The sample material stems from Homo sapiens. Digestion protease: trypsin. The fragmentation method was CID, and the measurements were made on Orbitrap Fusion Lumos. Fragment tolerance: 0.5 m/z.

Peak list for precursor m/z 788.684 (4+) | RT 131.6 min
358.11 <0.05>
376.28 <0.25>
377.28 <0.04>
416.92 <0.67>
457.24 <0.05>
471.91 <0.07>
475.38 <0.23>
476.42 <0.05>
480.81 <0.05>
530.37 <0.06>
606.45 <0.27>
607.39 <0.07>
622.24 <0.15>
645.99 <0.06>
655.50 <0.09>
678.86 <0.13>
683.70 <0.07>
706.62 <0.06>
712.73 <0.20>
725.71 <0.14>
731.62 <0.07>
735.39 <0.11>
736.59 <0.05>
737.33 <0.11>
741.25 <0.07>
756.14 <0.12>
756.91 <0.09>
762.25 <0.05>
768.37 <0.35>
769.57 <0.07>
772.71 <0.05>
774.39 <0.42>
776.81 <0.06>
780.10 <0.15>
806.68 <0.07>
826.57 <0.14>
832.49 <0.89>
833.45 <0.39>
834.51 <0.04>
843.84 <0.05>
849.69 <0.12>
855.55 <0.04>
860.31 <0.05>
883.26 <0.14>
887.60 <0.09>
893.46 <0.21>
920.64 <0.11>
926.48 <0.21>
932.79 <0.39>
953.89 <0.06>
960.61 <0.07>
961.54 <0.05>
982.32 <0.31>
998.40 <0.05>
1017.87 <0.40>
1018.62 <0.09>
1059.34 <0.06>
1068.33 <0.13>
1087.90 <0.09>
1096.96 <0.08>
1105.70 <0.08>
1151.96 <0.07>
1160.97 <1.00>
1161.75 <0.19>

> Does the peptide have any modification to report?
Yes; a TMT 6/10/11-plex tag on K10 and a TMT 6/10/11-plex tag on K25.

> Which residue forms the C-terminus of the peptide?
That is lysine (K).

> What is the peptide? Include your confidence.
1. TAHLDEEVNK[TMT6plex]GDILVVATGQPEMVK[TMT6plex] (0.99)

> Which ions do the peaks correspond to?
376.28 (y1); 377.28 (y1 isotope); 416.92 (y5++); 475.38 (y2); 476.42 (y2 isotope); 480.81 (y6++); 606.45 (y3); 607.39 (y3 isotope); 622.24 (b15+++); 678.86 (b17+++); 712.73 (b18+++ or b11++); 735.39 (y4); 736.59 (y4 isotope); 768.37 (a7 or b20-H2O+++); 774.39 (b20+++); 826.57 (b13++); 832.49 (y5); 833.45 (y5 isotope); 849.69 (b22+++); 883.26 (b14++); 893.46 (y15++ or b23+++); 926.48 (b24+++); 932.79 (b15++); 960.61 (y6); 961.54 (y6 isotope); 982.32 (b16++); 1017.87 (b17++ or y24+++); 1068.33 (b18++); 1160.97 (b20++)

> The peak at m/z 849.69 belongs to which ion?
The annotation at m/z 849.69 is b22+++, which stands for the first 22 residues (TAHLDEEVNKGDILVVATGQPE), charge 3+.

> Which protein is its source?
C-1-tetrahydrofolate synthase, cytoplasmic (MTHFD1, P11586), residues 199 to 223.

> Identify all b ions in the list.
b13, b14, b15, b16, b17, b18, b20, b22 and b24.